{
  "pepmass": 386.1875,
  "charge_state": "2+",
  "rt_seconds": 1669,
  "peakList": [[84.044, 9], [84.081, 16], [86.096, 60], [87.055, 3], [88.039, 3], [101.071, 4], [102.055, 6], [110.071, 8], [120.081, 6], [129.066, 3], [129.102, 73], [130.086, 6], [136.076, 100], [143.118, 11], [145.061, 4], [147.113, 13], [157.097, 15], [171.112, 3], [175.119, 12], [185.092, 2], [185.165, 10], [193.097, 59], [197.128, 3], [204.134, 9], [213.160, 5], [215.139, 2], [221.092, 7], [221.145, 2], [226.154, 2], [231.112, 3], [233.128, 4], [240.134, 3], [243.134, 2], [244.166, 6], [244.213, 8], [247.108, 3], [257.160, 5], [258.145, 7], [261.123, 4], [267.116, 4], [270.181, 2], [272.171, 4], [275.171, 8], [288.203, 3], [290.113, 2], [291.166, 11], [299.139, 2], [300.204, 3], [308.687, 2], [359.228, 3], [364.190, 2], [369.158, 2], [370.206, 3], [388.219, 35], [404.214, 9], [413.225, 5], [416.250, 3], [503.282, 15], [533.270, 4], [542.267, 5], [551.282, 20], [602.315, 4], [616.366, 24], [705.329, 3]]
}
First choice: GYYPSGK (confidence 0.99)
PTMs: none
Calculated monoisotopic mass: 770.3599 Da
Precursor error: +0.7 ppm
Share of listed intensity explained: 53%
Bonds covered: 5 of 6
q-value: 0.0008
Observed mass: 770.360 Da
Identified fragments:
147.113	y1 +K
204.134	y2 +G
291.166	y3 +S
388.219	y4 +P
551.282	y5 +Y
221.092	b2 +GY
129.102	y1-H2O
130.086	y1-NH3
370.206	y4-H2O
533.270	y5-H2O
193.097	a2
84.081	immonium K-NH3
136.076	immonium Y

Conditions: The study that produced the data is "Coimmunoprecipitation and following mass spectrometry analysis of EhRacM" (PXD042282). In terms of species, the sample is from Entamoeba histolytica HM-1:IMSS. Experimental condition: strain: HM-1:IMSS; material: trophozoites; genotype: empty vector (pEhEx-HA mock); treatment: DSP crosslinking; medium: BIS medium; extract: anti-HA co-immunoprecipitation eluate. Digestion was done with trypsin. Acquisition instrument: Orbitrap Fusion Lumos.